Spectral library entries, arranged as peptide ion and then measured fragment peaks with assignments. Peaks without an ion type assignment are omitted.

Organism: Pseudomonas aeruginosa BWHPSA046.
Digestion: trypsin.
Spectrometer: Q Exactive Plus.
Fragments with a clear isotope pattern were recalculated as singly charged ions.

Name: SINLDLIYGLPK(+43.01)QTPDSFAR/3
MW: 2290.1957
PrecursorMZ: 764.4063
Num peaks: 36
173.1285 34 a2
175.1189 6 y1
200.1391 6 internal IN-CO
201.1235 14 b2
228.1342 12 internal IN
229.1190 3 internal LD
269.1607 10 internal PK(+43.01)
315.1659 16 b3
334.1776 5 internal IYG
342.2033 6 internal LDL
343.1612 12 internal NLD
397.2190 8 internal PK(+43.01)Q
428.2516 4 b4
456.2446 11 internal INLD
480.2559 15 y4
498.2681 4 internal PK(+43.01)QT
525.2637 9 b5-H2O
543.2755 9 b5
638.3519 5 b6-H2O
656.3637 8 b6
692.3365 53 y6
752.4221 3 b7-NH3
769.4481 2 b7
793.3849 28 y7
903.4313 4 y8-H2O
904.4213 8 y8-NH3
921.4409 33 y8
972.5116 3 b9-NH3
989.5342 3 b9
1075.5287 5 y9-NH3
1092.5450 6 y9
1172.5710 58 y10-NH3
1189.5957 100 y10
1302.6844 3 y11
1359.6891 5 y12
1522.7653 6 y13
Estimated probability: 0.90

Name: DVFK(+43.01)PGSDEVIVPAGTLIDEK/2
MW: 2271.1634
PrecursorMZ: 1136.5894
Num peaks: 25
187.1087 3 a2
215.1027 9 b2
319.1789 12 internal FK(+43.01)
344.1612 1 b3-H2O
357.1418 5 internal PGSD
362.1704 10 b3
391.1832 3 y3
486.1848 5 internal PGSDE
504.2710 2 y4
516.2465 3 b4-NH3
533.2722 2 b4
585.2531 10 internal PGSDEV
718.4058 2 y6
775.4205 5 y7
925.5021 4 y9-H2O
943.5089 97 y9
956.0015 5 y18^2
1042.5815 23 y10
1155.6685 16 y11
1230.5933 2 b11
1254.7192 5 y12
1383.7791 2 y13
1498.8123 2 y14
1721.9037 2 y17-H2O
1739.9084 100 y17
Estimated probability: 0.90